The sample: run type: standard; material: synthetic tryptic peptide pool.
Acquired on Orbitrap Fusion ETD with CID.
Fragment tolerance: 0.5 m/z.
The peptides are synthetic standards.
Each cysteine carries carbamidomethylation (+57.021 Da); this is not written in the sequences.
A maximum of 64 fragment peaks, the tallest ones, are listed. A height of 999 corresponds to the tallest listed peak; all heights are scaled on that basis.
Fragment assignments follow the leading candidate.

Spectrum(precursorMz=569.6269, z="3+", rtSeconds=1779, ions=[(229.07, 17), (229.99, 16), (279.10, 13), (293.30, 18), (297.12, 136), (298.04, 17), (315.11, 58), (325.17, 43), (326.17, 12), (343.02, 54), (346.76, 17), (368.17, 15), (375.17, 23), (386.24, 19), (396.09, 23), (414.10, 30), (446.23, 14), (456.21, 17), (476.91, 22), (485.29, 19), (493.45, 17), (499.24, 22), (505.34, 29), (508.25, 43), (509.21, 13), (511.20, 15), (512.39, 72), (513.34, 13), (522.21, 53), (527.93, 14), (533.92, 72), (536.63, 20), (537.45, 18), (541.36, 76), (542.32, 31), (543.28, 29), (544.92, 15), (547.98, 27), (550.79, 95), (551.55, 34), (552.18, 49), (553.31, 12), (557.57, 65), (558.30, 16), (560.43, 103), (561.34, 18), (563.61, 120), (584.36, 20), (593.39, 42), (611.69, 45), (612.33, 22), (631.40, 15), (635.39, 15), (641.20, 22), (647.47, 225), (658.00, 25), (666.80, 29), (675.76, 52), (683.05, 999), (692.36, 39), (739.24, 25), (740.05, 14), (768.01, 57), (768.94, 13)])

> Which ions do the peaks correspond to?
375.17: y3 +SIR; 522.21: y4 +M[Oxidation]; 692.36: y6 +GI; 533.92: y10++; 647.47: y12++ +AR; 683.05: y13++ +A; 768.01: y15++ +GI; 550.79: y16+++ +D; 343.02: b4; 414.10: b5 +A; 641.20: b7 +AR; 508.25: b11++; 593.39: b13++ +GI; 666.80: b14++ +M[Oxidation]; 325.17: b4-H2O; 396.09: b5-H2O; 563.61: precursor-H2O+++

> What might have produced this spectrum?
GDGIAARGPGYGIM[Oxidation]SIR
Match probability: 99%

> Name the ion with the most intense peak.
m/z 683.05 corresponds to y13++, i.e. the last 13 residues (AARGPGYGIMSIR), charge 2+.

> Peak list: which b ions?
b4, b5, b7, b11, b13 and b14.

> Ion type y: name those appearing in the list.
y3, y4, y6, y10, y12, y13, y15 and y16.

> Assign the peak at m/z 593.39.
The peak at m/z 593.39 is assigned to b13++, which represents the first 13 residues (GDGIAARGPGYGI), charge 2+.